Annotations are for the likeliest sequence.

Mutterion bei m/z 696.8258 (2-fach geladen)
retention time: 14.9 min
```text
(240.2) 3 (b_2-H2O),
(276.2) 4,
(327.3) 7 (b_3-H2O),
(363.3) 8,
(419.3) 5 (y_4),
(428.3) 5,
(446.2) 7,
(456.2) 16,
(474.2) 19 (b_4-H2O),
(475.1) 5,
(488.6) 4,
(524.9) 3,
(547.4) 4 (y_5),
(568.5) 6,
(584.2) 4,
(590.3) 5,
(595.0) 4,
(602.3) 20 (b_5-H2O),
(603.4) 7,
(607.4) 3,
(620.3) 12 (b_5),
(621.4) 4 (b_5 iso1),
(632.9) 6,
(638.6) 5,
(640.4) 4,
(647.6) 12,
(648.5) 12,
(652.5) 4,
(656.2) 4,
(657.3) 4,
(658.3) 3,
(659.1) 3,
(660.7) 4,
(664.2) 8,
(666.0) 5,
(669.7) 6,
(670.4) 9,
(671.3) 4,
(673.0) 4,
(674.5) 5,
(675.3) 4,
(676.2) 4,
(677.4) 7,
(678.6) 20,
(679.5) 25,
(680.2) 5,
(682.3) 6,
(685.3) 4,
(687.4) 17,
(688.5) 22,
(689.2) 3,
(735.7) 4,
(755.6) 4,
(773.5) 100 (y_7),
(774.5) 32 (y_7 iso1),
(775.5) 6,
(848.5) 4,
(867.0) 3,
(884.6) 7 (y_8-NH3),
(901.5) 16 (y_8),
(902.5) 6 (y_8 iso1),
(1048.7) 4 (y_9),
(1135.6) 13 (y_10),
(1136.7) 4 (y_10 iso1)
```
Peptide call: EQSFQPEQNTGK - high, 99%
Calculated mass: 1391.6317 Da; Precursor mass error: +3.8 ppm; Bond coverage: 6 of 11; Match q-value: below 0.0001; Neutral mass: 1391.637 Da; Order taken from the database: E1-Q2, P6-E7, N9-K12

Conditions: In terms of species, the sample is from Rattus norvegicus. Conditions of this sample: material: neonatal rat cardiomyocytes, membrane protein fraction. The protease here was trypsin. Spectra were acquired on Orbitrap Fusion Lumos. Fragment tolerance: 0.5 m/z.